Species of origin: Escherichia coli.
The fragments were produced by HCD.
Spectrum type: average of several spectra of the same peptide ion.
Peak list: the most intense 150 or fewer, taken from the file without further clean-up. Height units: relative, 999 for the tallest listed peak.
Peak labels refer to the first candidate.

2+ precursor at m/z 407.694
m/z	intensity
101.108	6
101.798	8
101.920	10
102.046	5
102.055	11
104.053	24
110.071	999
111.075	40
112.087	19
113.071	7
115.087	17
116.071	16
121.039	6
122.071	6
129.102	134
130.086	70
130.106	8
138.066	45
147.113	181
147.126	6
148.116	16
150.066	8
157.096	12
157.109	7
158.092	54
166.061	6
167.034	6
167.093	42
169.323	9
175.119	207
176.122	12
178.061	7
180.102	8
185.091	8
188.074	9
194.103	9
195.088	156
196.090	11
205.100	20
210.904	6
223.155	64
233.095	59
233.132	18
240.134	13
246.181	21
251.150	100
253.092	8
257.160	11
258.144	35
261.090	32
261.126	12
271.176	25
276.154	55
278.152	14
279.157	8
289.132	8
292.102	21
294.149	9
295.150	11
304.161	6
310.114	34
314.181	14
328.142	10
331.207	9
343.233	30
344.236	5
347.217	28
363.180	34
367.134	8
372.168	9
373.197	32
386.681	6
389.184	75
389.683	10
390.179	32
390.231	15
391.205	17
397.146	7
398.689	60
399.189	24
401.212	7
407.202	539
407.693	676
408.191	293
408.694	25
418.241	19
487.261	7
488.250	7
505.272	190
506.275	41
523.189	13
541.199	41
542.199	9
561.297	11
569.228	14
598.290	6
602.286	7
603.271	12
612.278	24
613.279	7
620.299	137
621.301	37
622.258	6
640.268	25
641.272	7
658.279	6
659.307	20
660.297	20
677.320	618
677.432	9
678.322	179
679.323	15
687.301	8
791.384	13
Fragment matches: 175.119 y1, 331.207 y3, 418.241 y4, 505.272 y5, 620.299 y6, 677.320 y7, 195.088 b2, 310.114 b3, 397.146 b4, 541.199 b6, 640.268 b7, 157.109 y1-H2O, 158.092 y1-NH3, 257.160 y2-NH3, 314.181 y3-NH3, 401.212 y4-NH3, 487.261 y5-H2O, 488.250 y5-NH3, 602.286 y6-H2O, 603.271 y6-NH3, 659.307 y7-H2O, 660.297 y7-NH3, 292.102 b3-H2O, 523.189 b6-H2O, 622.258 b7-H2O, 167.093 a2, 612.278 a7, 398.689 precursor-H2O(2+), 407.693 precursor(2+), 129.102 int. GV-CO, 157.096 int. GV, 110.071 Imm-H, 112.087 Imm-R-NH3, 111.075 Imm-H iso1, 130.106 int. GV-CO iso1, 176.122 y1 iso1, 196.090 b2 iso1, 399.189 precursor-H2O(2+) iso1, 408.191 precursor(2+) iso1, 408.694 precursor(2+) iso2, 506.275 y5 iso1, 542.199 b6 iso1, 613.279 a7 iso1, 621.301 y6 iso1, 641.272 b7 iso1, 678.322 y7 iso1, 679.323 y7 iso2
Proposed peptide: HGDSSGVR
Certainty: confident, 99%
Mods: none
Formula: C31H51N13O13
Share of listed intensity explained: 69%
Bond coverage: 7 of 7
From protein: Fructokinase (mak, P23917)
Species: Escherichia coli